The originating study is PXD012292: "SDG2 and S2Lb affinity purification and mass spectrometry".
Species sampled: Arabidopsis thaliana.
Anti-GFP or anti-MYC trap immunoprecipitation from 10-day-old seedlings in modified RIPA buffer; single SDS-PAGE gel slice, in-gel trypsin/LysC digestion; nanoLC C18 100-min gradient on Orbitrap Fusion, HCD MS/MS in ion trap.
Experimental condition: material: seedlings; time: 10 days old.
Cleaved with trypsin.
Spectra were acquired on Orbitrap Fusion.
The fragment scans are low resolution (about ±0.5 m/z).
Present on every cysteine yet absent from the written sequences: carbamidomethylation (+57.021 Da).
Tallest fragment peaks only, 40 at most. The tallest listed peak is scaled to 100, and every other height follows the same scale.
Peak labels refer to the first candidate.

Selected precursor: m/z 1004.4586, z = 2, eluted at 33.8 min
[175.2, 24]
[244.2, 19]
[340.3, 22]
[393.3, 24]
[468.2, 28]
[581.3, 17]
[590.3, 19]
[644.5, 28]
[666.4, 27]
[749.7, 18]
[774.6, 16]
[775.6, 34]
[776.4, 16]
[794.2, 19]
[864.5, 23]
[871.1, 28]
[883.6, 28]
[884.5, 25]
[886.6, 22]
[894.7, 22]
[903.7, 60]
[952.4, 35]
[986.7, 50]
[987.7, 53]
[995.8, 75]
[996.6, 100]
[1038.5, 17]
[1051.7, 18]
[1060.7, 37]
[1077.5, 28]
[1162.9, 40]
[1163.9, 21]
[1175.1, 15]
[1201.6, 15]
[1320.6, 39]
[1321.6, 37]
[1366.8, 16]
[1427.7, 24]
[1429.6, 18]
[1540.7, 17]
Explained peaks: y(3) +FAR (393.3); y(9) (1038.5); y(12) +DNC (1427.7); y(13) +I (1540.7); y(15)^2 +HQ (903.7); b(3) +TTH (340.3); b(4) +Q (468.2); b(5) +I (581.3); y(15)-H2O^2 (894.7); b(8)-H2O (952.4); y(1) or a(2) (175.2); precursor-H2O^2 (995.8)
Ranking:
- TTHQIDNCTEGCVVFAR - probable
PTMs: only the fixed ones
Precursor mass error: +4.4 ppm
Share of listed intensity explained: 31%
Cleavages seen: 6 of 16
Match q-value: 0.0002
Measured neutral mass: 2006.903 Da
Residues the ladder does not order: D6-C8, T9-V14, F15-R17